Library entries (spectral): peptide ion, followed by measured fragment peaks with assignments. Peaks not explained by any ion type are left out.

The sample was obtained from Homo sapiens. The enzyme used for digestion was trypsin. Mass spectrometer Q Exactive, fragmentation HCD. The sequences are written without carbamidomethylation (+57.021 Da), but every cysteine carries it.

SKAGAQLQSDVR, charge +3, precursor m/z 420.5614
101.07 / 17 (Q immonium)
129.07 / 10 (int. AG)
158.09 / 8 (y1-NH3)
175.12 / 33 (y1)
195.11 / 6 (y3++)
200.10 / 7 (int. AQ)
216.13 / 10 (b2)
242.15 / 7 (int. QL)
257.16 / 6 (y2-NH3)
272.15 / 6 (b6++)
274.19 / 100 (y2)
328.16 / 7 (int. AGAQ)
389.21 / 8 (y3)
415.23 / 11 (b5)
476.25 / 42 (y4)
526.26 / 11 (b6-NH3)
543.29 / 26 (b6)
586.29 / 10 (y5-H2O)
587.28 / 24 (y5-NH3)
604.30 / 41 (y5)
656.37 / 8 (b7)
717.39 / 15 (y6)
Probability: 0.98

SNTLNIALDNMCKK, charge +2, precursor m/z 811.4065
129.10 / 73 (y1-H2O)
130.09 / 36 (y1-NH3)
147.11 / 62 (y1)
202.08 / 30 (b2)
285.12 / 33 (b3-H2O)
303.13 / 40 (b3)
329.18 / 17 (int. NTL)
398.20 / 17 (b4-H2O)
680.32 / 24 (y5)
795.35 / 22 (y6)
908.43 / 34 (y7)
979.47 / 100 (y8)
1092.55 / 29 (y9)
1206.59 / 65 (y10)
Probability: 0.99

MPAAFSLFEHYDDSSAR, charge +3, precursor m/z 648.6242
104.05 / 100 (M immonium)
110.07 / 43 (H immonium)
120.08 / 52 (F immonium)
141.10 / 51 (int. PA-CO)
169.10 / 61 (int. PA)
175.12 / 21 (y1)
201.11 / 21 (a2)
229.10 / 15 (b2)
240.13 / 61 (int. PAA)
300.14 / 40 (b3)
306.14 / 12 (int. AFS)
387.20 / 13 (int. PAAF)
420.22 / 62 (y4)
474.23 / 8 (int. PAAFS)
475.70 / 43 (y8++)
535.25 / 37 (y5)
540.22 / 9 (y9++)
604.94 / 26 (y16+++)
605.28 / 36 (b6)
613.76 / 28 (y10++)
650.27 / 47 (y6)
670.30 / 21 (y11++)
713.81 / 48 (y12++)
787.35 / 48 (y13++)
813.33 / 97 (y7)
813.86 / 9 (y14-H2O++)
822.87 / 59 (y14++)
858.38 / 63 (y15++)
906.91 / 27 (y16++)
950.39 / 85 (y8)
1061.43 / 9 (y9-H2O)
1079.43 / 60 (y9)
1226.51 / 68 (y10)
1339.59 / 20 (y11)
1426.62 / 26 (y12)
Probability: 0.99

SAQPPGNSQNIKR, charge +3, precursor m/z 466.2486
101.07 / 37 (Q immonium)
131.08 / 27 (a2)
155.08 / 4 (int. PG)
159.08 / 20 (b2)
175.12 / 18 (y1)
200.10 / 3 (int. AQ)
269.12 / 5 (b3-H2O)
287.13 / 6 (b3)
303.21 / 4 (y2)
370.87 / 8 (y10+++)
416.30 / 3 (y3)
430.24 / 4 (y7++)
458.75 / 8 (y8++)
498.27 / 3 (y9-H2O++)
498.76 / 11 (y9-NH3++)
507.28 / 83 (y9++)
530.34 / 7 (y4)
546.80 / 3 (y10-H2O++)
547.29 / 5 (y10-NH3++)
555.80 / 100 (y10++)
611.32 / 6 (y11-NH3++)
658.40 / 4 (y5)
745.43 / 8 (y6)
859.47 / 6 (y7)
899.47 / 3 (y8-NH3)
916.49 / 19 (y8)
1013.55 / 30 (y9)
Probability: 0.99